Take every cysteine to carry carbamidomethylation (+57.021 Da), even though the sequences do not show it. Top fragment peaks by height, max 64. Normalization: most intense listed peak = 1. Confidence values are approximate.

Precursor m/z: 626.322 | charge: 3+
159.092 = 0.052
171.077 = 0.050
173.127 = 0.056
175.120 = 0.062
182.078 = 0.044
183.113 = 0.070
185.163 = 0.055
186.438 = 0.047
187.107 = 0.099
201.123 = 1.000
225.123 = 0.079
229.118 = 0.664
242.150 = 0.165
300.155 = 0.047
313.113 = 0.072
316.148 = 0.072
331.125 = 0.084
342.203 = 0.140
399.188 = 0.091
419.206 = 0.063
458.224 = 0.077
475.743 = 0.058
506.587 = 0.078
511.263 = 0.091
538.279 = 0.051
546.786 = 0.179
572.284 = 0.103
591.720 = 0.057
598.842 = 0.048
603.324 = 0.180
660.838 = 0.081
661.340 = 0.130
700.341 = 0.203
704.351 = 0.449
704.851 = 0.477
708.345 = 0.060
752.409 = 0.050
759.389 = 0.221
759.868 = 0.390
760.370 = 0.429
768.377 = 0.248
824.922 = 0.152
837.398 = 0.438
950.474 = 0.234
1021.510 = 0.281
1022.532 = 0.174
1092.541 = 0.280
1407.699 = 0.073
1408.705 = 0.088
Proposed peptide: DLIQSDIAALHQFYSR
Match confidence: very high, 99%
Theoretical neutral mass: 1875.9479 Da
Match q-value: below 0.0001
Fragment annotation: y1+ at 175.120, a2+ at 201.123, b2+ at 229.118, internal-IQ at 242.150, internal-DIA at 300.155, internal-QSD-H2O at 313.113, internal-SDI at 316.148, internal-QSD at 331.125, b3+ at 342.203, y6++ at 419.206, y7++ at 475.743, y8++ at 511.263, y9-NH3++ at 538.279, y9++ at 546.786, y4+ at 572.284, y10++ at 603.324, y11++ at 660.838, y11++ M+1 at 661.340, y5+ at 700.341, y12++ at 704.351, y12++ M+1 at 704.851, y13-H2O++ at 759.389, y13-NH3++ at 759.868, y13-NH3++ M+1 at 760.370, y13++ at 768.377, y14++ at 824.922, y6+ at 837.398, y7+ at 950.474, y8+ at 1021.510, b10-H2O+ at 1022.532, y9+ at 1092.541, y12+ at 1407.699, y12+ M+1 at 1408.705

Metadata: This one is from Cricetulus griseus. Sample details: strain: CHO-K1 (monoclonal antibody producing); material: cells; medium: SFM-II; treatment: 37 °C (no shift). Digested with trypsin. Fragment spectra were generated by HCD and measured on Orbitrap Eclipse.